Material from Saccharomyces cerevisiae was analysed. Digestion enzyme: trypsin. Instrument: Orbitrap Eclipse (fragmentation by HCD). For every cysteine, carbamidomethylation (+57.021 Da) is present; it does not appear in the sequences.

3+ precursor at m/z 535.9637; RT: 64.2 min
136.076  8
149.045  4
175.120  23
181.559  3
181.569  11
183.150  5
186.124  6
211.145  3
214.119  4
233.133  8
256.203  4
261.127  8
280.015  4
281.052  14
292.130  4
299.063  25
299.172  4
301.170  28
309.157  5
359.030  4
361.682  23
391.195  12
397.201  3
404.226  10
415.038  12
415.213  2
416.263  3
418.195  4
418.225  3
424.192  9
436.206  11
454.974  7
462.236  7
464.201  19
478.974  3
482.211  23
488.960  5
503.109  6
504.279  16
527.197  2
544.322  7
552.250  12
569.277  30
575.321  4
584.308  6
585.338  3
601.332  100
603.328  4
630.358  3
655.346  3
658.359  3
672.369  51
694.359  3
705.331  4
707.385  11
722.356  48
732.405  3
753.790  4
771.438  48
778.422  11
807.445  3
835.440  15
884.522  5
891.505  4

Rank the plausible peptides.
M[Oxidation]IYQK[Acetyl]IVAPLTDR (0.99)

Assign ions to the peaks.
136.08 -> imm(Y), 175.12 -> y(1)+, 183.15 -> internal-PL-CO, 211.15 -> internal-PL, 233.13 -> a(2)+, 261.13 -> b(2)+, 292.13 -> internal-YQ, 299.17 -> internal-QK[Acetyl], 301.17 -> y(5)++, 361.68 -> b(5)++, 391.20 -> y(3)+, 418.23 -> b(6)++, 424.19 -> b(3)+, 462.24 -> internal-YQK[Acetyl], 504.28 -> y(4)+, 552.25 -> b(4)+, 575.32 -> internal-IYQK[Acetyl], 584.31 -> y(5)-NH3+, 601.33 -> y(5)+, 655.35 -> y(6)-NH3+, 658.36 -> b(5)-CH4SO+, 672.37 -> y(6)+, 694.36 -> a(5)+, 705.33 -> b(5)-NH3+, 707.39 -> b(12)-H2O++, 722.36 -> b(5)+, 771.44 -> y(7)+, 807.45 -> a(6)+, 835.44 -> b(6)+, 884.52 -> y(8)+

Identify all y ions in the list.
y1, y3, y4, y5, y6, y7 and y8.

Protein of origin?
Protein YOP1 (YOP1, Q12402), residues 138 to 150.

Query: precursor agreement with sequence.
The expected m/z is 535.9605, making the error +6.0 ppm.